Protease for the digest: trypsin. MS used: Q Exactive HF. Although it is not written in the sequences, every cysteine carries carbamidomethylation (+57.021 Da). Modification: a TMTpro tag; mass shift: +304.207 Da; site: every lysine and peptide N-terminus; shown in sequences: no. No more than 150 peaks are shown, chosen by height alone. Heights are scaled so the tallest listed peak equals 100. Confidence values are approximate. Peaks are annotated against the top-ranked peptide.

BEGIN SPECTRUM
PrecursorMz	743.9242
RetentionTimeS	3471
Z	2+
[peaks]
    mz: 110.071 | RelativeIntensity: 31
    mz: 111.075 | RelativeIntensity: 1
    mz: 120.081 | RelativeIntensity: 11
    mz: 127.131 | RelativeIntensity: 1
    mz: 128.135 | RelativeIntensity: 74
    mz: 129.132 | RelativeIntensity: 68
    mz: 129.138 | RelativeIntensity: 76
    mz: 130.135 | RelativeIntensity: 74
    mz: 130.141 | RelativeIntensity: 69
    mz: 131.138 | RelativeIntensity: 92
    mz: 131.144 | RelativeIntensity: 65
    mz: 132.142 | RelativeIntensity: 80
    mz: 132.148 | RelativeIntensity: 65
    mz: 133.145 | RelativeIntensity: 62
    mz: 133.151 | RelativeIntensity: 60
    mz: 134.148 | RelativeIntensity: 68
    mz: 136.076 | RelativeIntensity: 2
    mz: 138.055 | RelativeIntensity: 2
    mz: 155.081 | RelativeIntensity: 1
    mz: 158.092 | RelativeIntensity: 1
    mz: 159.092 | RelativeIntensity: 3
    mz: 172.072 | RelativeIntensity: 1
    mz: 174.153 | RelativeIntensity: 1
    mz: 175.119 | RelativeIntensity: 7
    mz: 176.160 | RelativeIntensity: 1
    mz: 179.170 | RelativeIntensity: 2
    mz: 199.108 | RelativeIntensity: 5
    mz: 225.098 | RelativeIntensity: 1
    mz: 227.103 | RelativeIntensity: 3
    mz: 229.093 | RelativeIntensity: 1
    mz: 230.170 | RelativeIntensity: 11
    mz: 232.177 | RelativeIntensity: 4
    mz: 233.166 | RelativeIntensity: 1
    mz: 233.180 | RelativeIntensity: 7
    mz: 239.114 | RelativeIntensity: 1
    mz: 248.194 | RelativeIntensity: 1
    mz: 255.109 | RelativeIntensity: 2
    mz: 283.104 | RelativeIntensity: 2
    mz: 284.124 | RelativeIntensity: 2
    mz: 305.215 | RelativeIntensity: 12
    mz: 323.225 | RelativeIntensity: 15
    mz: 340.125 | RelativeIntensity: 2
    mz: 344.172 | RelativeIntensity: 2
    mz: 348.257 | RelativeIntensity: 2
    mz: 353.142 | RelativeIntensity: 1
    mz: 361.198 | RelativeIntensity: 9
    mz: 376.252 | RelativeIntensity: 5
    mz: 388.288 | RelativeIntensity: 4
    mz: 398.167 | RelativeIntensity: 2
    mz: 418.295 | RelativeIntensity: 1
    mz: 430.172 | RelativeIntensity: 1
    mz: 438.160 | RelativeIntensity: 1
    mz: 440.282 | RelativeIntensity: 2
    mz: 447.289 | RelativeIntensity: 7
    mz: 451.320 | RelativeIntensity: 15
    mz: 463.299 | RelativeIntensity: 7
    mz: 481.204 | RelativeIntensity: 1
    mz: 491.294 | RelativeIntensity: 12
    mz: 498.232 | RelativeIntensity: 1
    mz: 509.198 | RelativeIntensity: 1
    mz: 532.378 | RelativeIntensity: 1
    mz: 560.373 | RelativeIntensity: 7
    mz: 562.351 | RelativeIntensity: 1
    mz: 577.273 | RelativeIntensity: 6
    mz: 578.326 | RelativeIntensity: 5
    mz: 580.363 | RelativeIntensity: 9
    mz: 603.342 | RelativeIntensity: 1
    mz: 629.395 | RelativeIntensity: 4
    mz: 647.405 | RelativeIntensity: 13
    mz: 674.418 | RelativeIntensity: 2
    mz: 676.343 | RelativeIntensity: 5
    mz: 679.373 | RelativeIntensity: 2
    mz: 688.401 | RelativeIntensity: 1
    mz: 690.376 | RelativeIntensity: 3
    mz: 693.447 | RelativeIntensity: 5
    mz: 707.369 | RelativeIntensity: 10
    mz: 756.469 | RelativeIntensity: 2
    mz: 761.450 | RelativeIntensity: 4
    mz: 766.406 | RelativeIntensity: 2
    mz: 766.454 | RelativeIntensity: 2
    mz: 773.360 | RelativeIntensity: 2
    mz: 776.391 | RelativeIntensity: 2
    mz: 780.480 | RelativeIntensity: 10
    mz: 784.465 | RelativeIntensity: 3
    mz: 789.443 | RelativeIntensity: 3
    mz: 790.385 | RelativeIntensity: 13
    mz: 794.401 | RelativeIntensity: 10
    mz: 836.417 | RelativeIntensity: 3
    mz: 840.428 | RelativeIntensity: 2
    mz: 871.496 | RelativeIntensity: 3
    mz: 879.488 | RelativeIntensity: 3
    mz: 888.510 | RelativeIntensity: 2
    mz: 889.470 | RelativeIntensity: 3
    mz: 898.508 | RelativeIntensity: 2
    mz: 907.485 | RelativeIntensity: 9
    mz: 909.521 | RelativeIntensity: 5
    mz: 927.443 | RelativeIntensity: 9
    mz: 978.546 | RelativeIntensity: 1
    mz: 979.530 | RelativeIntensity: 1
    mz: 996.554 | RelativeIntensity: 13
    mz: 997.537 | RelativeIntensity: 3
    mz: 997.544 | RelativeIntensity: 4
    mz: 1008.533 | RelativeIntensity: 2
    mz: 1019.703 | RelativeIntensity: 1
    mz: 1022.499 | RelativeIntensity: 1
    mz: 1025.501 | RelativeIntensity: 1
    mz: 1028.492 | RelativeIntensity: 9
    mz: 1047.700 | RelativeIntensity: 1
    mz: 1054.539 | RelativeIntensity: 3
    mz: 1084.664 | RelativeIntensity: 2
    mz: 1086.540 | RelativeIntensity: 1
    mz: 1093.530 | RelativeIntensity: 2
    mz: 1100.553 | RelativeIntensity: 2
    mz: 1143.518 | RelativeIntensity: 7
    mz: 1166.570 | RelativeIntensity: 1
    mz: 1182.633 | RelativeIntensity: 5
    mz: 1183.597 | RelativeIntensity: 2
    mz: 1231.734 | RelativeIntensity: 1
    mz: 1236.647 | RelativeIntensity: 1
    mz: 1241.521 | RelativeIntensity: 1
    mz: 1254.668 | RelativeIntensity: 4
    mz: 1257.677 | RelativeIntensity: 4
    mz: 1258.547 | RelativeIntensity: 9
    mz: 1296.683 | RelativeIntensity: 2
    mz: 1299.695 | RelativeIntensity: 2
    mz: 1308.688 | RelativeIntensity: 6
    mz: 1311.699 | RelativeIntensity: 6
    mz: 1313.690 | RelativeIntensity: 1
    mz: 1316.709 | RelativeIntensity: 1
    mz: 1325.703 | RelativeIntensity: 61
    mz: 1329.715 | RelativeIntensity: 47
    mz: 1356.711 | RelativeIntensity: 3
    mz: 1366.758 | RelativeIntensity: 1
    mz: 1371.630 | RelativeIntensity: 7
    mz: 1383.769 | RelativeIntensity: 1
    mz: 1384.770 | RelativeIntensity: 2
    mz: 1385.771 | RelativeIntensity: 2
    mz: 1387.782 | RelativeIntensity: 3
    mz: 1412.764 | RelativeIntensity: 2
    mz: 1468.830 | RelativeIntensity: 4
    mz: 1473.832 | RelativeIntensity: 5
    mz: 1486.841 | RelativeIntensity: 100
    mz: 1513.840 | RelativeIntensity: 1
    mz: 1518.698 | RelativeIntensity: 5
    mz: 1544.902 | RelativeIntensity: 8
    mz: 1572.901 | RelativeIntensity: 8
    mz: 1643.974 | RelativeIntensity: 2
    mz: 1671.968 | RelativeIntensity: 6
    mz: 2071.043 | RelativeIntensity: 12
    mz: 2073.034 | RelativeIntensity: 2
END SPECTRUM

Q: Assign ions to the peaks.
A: y1 +K = 451.32, y2 +E = 580.36, y3 +L = 693.45, y4 +S = 780.48, y5 +E = 909.52, y6 +S = 996.55, b1 +W = 491.29, b2 +S = 578.33, b3 +E = 707.37, b4 +S = 794.40, b5 +L = 907.49, y2-H2O = 562.35, y6-H2O = 978.55, y6-NH3 = 979.53, b4-H2O = 776.39, b5-H2O = 889.47, a1 = 463.30, a3 = 679.37, a4 = 766.41, a5 = 879.49, precursor = 1486.84, imm W = 159.09, tag ion = 305.22, tag reporter = 127.13, tag reporter = 128.14, tag reporter = 129.13, tag reporter = 129.14, tag reporter = 130.14, tag reporter = 130.14, tag reporter = 131.14, tag reporter = 131.14, tag reporter = 132.14, tag reporter = 132.15, tag reporter = 133.15, tag reporter = 133.15, tag reporter = 134.15

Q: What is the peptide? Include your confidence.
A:
- WSESLEK (0.99)
Another precursor seems to contribute: KTPLPPGEDIIASER [z=3] - y1 = 175.12, y6 = 688.40, y10 = 1086.54, y11 = 1183.60, y12 = 1296.68